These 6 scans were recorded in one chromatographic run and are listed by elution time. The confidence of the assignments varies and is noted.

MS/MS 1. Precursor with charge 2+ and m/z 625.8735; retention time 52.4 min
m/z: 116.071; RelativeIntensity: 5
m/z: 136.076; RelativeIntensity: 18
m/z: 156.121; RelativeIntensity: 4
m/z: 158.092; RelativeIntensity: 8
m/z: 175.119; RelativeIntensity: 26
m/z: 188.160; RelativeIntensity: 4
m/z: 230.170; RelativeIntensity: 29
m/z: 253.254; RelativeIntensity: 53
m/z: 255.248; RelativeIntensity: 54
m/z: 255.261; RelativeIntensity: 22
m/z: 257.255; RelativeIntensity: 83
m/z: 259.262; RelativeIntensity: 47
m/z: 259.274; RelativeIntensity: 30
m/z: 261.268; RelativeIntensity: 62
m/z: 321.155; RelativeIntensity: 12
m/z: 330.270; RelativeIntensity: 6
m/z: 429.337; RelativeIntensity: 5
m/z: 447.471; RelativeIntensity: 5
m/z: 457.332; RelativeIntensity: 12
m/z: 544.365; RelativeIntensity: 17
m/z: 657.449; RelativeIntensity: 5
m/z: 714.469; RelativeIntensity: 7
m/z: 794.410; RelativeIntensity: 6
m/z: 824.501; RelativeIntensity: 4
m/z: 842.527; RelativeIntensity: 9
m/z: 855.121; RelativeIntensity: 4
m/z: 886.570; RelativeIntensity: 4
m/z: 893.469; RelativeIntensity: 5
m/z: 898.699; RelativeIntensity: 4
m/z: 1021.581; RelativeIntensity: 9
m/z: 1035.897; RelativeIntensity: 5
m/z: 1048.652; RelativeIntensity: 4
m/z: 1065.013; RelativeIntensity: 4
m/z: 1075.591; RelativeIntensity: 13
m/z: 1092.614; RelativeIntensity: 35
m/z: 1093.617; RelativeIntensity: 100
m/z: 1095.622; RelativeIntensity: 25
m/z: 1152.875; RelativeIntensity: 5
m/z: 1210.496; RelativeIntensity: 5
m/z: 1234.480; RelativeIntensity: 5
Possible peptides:
- K(tmt)VSLGAGAYR	0.85
- (tmt)-KVSLGAGAYR	0.10
These differ only in where the modification sits.
Fragment ions under the best match:
m/z 136.076: imm(Y)
m/z 158.092: y1-NH3+
m/z 175.119: y1+
m/z 230.170: tag ion
m/z 321.155: y2-NH3+
m/z 330.270: a1+
m/z 429.337: a2+
m/z 457.332: b2+
m/z 544.365: b3+
m/z 657.449: b4+
m/z 714.469: b5+
m/z 794.410: y8+
m/z 842.527: b7+

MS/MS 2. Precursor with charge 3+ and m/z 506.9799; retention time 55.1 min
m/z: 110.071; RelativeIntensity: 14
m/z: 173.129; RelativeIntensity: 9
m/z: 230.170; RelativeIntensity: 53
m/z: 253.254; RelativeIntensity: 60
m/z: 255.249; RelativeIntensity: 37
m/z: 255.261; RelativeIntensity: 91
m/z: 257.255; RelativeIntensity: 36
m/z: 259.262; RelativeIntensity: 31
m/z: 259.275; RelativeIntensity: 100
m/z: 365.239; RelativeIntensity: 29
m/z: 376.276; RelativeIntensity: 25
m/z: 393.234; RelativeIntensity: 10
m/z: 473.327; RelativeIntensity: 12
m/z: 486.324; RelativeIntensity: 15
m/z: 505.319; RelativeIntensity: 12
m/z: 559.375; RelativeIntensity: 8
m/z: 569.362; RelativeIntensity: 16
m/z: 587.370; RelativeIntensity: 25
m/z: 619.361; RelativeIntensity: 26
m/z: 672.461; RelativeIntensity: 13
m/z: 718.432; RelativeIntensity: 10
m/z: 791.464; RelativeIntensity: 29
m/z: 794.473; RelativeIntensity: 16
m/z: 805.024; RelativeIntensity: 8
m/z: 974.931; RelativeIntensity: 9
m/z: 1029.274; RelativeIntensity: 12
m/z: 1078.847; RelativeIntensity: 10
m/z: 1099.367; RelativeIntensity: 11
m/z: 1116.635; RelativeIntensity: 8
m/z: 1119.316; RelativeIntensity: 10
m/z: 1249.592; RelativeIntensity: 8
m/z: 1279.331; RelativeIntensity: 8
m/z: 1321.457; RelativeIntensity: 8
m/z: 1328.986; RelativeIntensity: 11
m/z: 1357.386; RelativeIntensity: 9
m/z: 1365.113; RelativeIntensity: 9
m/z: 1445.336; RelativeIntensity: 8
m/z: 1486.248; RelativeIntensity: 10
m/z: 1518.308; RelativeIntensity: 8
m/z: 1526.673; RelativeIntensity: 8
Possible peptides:
- K(tmt)AGTLTVNEK(tmt)	0.85
- (tmt)-KAGTLTVNEK(tmt)	0.10
These differ only in where the modification sits.
Fragment ions under the best match:
m/z 230.170: tag ion
m/z 376.276: y1+
m/z 486.324: b3+
m/z 505.319: y2+
m/z 559.375: a4+
m/z 569.362: b4-H2O+
m/z 587.370: b4+
m/z 619.361: y3+
m/z 718.432: y4+

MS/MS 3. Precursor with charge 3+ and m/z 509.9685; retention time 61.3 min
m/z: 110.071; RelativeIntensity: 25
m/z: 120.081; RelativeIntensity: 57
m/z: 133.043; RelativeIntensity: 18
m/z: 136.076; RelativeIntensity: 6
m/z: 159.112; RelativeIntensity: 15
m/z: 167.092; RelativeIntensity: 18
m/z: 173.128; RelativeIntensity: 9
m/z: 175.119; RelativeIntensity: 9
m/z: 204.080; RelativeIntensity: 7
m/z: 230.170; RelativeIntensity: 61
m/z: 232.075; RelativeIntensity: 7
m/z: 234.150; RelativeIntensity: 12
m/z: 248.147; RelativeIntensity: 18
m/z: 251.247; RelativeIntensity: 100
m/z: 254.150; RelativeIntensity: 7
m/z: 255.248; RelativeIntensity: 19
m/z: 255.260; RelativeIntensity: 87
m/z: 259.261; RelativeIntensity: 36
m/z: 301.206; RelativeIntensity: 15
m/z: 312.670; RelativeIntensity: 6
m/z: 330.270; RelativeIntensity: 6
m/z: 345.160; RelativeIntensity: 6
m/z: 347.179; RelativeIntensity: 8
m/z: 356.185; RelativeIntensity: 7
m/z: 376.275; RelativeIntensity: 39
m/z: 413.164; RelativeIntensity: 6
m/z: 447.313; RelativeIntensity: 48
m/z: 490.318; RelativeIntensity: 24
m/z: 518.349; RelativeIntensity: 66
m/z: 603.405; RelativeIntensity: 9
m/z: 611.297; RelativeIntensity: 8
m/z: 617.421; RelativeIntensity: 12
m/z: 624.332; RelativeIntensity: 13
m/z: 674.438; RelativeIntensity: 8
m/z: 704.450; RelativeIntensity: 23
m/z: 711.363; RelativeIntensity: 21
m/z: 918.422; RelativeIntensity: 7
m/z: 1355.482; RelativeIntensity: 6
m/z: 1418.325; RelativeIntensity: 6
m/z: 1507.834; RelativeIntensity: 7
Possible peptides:
- (tmt)-AH(cam)ESLSVAAK(tmt)	0.75
- something unlisted	0.25
Fragment ions:
m/z 110.071: imm(H)
m/z 230.170: tag ion
m/z 248.147: b2++
m/z 301.206: b1+
m/z 312.670: b3++
m/z 347.179: b4-H2O++
m/z 356.185: b4++
m/z 376.275: y1+
m/z 447.313: y2+
m/z 518.349: y3+
m/z 617.421: y4+
m/z 624.332: b3+
m/z 704.450: y5+
m/z 711.363: b4+

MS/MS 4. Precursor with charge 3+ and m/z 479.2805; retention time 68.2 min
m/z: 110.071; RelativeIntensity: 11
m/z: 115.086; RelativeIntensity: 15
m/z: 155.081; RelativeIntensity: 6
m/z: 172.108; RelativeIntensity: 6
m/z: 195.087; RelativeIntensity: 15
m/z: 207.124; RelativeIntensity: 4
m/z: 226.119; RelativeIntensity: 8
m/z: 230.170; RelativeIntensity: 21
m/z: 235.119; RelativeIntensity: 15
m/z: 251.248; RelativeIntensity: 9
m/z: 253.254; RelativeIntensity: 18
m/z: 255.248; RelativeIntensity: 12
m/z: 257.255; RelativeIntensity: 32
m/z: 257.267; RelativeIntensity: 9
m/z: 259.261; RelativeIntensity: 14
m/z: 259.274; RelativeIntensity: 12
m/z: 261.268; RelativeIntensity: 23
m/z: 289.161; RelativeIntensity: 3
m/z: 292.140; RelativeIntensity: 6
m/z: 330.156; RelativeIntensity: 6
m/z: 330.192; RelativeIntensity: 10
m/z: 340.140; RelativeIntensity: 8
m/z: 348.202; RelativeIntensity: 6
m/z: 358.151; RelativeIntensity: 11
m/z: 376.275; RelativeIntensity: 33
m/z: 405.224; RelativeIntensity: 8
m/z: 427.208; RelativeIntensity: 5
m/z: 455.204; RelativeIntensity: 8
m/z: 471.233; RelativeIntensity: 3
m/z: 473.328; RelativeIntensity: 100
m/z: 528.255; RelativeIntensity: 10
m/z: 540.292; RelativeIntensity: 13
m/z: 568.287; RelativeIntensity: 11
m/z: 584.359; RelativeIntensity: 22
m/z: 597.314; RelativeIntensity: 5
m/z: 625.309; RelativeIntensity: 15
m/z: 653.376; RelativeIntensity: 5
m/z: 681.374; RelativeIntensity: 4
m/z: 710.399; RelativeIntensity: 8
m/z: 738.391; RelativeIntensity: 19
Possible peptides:
- LPHGYLGPQPK(tmt)	0.99
Fragment ions:
m/z 110.071: imm(H)
m/z 155.081: int(GP)
m/z 195.087: int(HG)
m/z 207.124: int(PH-CO)
m/z 226.119: int(PQ)
m/z 230.170: tag ion
m/z 235.119: int(PH)
m/z 292.140: int(PHG)
m/z 330.192: b3-H2O+
m/z 348.202: b3+
m/z 358.151: int(HGY)
m/z 376.275: y1+
m/z 405.224: b4+
m/z 455.204: int(PHGY)
m/z 471.233: int(HGYL)
m/z 473.328: y2+
m/z 540.292: a5+
m/z 568.287: b5+
m/z 584.359: y3-NH3+
m/z 625.309: int(PHGYLG)
m/z 653.376: a6+
m/z 681.374: b6+
m/z 710.399: a7+
m/z 738.391: b7+

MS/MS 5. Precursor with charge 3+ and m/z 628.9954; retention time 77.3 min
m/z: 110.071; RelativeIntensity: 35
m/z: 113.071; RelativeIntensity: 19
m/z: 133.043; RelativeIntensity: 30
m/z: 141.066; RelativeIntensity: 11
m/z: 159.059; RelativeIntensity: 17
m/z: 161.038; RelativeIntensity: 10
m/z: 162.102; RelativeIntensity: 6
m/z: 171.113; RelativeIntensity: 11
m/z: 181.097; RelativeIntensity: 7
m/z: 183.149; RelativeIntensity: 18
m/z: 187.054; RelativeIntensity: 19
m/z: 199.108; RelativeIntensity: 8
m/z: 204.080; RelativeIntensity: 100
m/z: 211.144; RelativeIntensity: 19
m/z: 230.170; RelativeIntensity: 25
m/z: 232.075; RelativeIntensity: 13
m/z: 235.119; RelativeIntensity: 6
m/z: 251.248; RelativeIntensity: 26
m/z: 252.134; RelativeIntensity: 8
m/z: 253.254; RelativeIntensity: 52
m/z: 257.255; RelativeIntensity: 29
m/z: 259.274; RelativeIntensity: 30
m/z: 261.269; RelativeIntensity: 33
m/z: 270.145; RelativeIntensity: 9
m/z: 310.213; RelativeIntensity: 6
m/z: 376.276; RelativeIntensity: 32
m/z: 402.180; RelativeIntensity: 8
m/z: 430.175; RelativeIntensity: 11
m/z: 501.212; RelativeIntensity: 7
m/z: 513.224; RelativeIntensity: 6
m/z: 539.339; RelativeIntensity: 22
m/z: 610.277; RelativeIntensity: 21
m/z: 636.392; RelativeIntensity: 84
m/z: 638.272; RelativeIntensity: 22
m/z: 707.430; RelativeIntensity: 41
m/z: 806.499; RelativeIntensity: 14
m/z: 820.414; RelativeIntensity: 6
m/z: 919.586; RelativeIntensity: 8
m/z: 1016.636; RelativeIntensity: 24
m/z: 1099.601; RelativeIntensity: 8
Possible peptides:
- C(cam)APTAC(cam)AHPLVAPYK(tmt)	0.99
Fragment ions:
m/z 110.071: imm(H)
m/z 133.043: a1+
m/z 171.113: int(VA)
m/z 181.097: int(PT-H2O)
m/z 183.149: int(PL-CO)
m/z 199.108: int(PT)
m/z 204.080: a2+
m/z 211.144: int(PL)
m/z 230.170: tag ion
m/z 232.075: b2+
m/z 235.119: int(HP)
m/z 252.134: int(APT-H2O)
m/z 270.145: int(APT)
m/z 310.213: int(PLV)
m/z 376.276: y1+
m/z 402.180: a4+
m/z 430.175: b4+
m/z 501.212: b5+
m/z 539.339: y2+
m/z 636.392: y3+
m/z 638.272: int(PTAC(cam)AH)
m/z 707.430: y4+
m/z 806.499: y5+
m/z 919.586: y6+
m/z 1016.636: y7+

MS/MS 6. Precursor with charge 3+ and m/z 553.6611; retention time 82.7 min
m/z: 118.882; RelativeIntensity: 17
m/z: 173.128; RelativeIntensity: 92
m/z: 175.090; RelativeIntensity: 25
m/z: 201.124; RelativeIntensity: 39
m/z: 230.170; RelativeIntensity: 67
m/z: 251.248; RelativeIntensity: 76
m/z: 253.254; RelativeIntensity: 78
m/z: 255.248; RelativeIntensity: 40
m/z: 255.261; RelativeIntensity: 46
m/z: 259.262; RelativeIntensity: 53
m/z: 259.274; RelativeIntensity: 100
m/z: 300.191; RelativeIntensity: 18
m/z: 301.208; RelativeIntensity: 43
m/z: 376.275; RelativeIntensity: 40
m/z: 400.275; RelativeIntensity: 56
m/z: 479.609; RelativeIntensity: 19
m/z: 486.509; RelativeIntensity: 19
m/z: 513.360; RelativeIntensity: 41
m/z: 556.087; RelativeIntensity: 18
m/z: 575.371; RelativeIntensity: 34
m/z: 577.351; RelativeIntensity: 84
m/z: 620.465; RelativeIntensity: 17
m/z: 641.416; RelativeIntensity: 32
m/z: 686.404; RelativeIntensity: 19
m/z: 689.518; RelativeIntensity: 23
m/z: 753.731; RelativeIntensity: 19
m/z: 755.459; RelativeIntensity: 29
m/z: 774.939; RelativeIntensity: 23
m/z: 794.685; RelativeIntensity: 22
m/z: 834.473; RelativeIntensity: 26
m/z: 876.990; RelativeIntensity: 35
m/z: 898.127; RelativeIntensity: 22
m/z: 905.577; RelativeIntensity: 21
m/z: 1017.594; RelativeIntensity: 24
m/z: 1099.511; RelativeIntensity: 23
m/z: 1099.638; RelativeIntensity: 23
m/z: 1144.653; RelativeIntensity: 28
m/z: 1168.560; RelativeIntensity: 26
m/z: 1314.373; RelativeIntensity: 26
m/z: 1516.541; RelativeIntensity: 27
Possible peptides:
- (tmt)-AVIQNPTEAQK(tmt) selected as M+2	0.90
Fragment ions:
m/z 230.170: tag ion
m/z 301.208: b1+
m/z 376.275: y1+
m/z 400.275: b2+
m/z 513.360: b3+
m/z 575.371: y3+
m/z 641.416: b4+
m/z 686.404: y4-H2O+
m/z 755.459: b5+

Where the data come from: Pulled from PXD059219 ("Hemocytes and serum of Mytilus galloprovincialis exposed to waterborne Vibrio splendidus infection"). Species: Mytilus galloprovincialis. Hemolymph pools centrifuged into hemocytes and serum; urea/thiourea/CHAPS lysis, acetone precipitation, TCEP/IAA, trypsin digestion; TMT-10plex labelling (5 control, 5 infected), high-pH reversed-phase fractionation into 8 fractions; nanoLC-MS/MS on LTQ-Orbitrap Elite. Experimental condition: run type: fraction series; material: hemocytes; tmt mix: 5 control and 5 Vibrio splendidus infected pools; fraction: high pH fraction 5. The digestion used trypsin. Tandem mass spectra were obtained on LTQ Orbitrap Elite.